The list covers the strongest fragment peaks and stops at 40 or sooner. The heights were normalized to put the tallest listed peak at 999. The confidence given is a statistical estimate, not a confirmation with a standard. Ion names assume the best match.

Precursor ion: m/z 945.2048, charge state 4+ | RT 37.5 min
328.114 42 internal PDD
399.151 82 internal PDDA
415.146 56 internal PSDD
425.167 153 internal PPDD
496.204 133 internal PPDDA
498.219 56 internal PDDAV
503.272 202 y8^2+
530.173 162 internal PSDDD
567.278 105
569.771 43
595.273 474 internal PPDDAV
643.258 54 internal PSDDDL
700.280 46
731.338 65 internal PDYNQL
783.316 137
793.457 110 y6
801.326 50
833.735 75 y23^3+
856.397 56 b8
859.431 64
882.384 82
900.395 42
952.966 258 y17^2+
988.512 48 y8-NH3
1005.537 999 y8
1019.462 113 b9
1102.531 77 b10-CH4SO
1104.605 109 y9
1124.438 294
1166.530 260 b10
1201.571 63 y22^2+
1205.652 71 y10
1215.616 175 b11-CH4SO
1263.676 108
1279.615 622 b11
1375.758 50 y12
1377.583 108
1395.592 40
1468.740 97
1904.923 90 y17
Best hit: GTNVM[Oxidation]VTHYFLPPDDAVPSDDDLGTVPDYNQLKK (very likely, 90%)
Modified residues: oxidation on M5 | Calculated monoisotopic mass: 3776.7880 Da | Protein: Host cell factor 1 (HCFC1, P51610) | Location: 1820-1853 | Taxon: Homo sapiens | Order not fixed by the main ion series: G1-H8, P13-V17, P18-D22, L23-G24, P27-D28, Y29-K34

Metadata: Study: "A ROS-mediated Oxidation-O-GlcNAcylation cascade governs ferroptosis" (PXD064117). The sample was sourced from Homo sapiens. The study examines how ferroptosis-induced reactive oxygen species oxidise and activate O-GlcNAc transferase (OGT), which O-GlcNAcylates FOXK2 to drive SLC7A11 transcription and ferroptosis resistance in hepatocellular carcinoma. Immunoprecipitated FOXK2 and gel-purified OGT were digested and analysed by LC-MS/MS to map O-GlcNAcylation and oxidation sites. The sample: material: gel band of OGT protein; extract: SDS-PAGE in-gel trypsin digest. enzyme=trypsin. Measured on Orbitrap Fusion Lumos (HCD).